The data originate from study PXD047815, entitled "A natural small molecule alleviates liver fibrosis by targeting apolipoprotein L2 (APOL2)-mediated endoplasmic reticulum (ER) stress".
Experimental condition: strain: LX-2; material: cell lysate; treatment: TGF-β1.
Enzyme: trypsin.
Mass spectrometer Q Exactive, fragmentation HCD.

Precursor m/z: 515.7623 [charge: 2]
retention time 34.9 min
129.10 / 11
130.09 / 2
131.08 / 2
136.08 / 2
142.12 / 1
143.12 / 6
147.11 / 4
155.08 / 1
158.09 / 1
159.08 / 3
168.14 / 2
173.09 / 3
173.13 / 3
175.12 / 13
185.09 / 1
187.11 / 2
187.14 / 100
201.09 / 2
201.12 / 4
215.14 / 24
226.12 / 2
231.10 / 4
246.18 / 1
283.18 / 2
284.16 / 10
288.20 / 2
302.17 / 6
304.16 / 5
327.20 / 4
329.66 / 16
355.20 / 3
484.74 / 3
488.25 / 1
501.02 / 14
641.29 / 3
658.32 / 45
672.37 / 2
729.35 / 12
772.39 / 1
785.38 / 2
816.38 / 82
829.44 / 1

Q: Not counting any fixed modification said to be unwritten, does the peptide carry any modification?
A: No, there is none to report.

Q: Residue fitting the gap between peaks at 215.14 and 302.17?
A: The two peaks differ by 87.03; this matches serine (S), residue mass 87.03.

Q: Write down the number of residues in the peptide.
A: 9 residues.

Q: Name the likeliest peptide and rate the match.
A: TLSAPQEER
Conf.: firm

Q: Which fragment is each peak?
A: SA-CO internal at 131.08 | y1-NH3 at 158.09 | SA internal at 159.08 | LS-CO internal at 173.13 | y1 at 175.12 | a2 at 187.14 | LS internal at 201.12 | b2 at 215.14 | PQ internal at 226.12 | b3-H2O at 284.16 | b3 at 302.17 | y2 at 304.16 | y5++ at 329.66 | b4-H2O at 355.20 | y5-NH3 at 641.29 | y5 at 658.32 | y6 at 729.35 | y7 at 816.38

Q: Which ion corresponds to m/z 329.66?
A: The peak at m/z 329.66 belongs to y5++, i.e. the last 5 residues (PQEER), charge 2+.

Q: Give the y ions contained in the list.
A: y1, y2, y5, y6 and y7.